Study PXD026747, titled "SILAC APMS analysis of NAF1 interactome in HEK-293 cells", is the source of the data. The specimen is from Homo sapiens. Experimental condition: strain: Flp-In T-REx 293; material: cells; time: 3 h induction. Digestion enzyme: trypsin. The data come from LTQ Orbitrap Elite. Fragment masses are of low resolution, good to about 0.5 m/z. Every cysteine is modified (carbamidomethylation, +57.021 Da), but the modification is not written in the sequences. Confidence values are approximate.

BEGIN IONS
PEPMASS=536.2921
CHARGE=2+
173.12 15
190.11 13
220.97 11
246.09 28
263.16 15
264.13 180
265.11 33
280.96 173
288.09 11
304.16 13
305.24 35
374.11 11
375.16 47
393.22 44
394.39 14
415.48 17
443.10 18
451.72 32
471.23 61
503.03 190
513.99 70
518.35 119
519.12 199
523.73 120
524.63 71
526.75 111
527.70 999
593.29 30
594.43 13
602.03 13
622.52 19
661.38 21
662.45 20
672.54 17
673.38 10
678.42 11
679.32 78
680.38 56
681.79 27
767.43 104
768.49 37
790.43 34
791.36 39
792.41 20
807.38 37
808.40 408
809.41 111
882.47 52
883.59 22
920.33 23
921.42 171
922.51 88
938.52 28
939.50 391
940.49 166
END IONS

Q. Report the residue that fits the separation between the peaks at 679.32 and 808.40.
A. Taking the difference yields 129.08, in agreement with glutamate (E), residue mass 129.04.

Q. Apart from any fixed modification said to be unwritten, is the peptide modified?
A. Yes, this peptide carries a SILAC label on K1 and a SILAC label on K10.

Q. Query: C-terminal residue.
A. Lysine, i.e. K.

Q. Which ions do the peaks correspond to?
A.
- 527.70: precursor-H2O++
- 808.40: b8
- 939.50: y9
- 264.13: y2
- 921.42: b9
- 940.49: y9 isotope
- 809.41: b8 isotope
- 767.43: y7
- 922.51: b9 isotope
- 679.32: b7
- 882.47: y8
- 375.16: b4-NH3
- 393.22: y3
- 791.36: b8-NH3
- 768.49: y7 isotope
- 305.24: b3
- 790.43: b8-H2O
- 593.29: y5
- 883.59: y8 isotope
- 661.38: b7-H2O
- 792.41: b8-NH3 isotope
- 394.39: y3 isotope
- 594.43: y5 isotope

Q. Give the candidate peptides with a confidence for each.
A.
- K[Label:2H(4)]GDSSAEELK[Label:2H(4)], confident

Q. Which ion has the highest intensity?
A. That's precursor-H2O++ at m/z 527.70, in other words the whole peptide after loss of water.

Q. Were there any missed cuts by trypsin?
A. It has none.

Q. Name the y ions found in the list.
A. y2, y3, y5, y7, y8 and y9.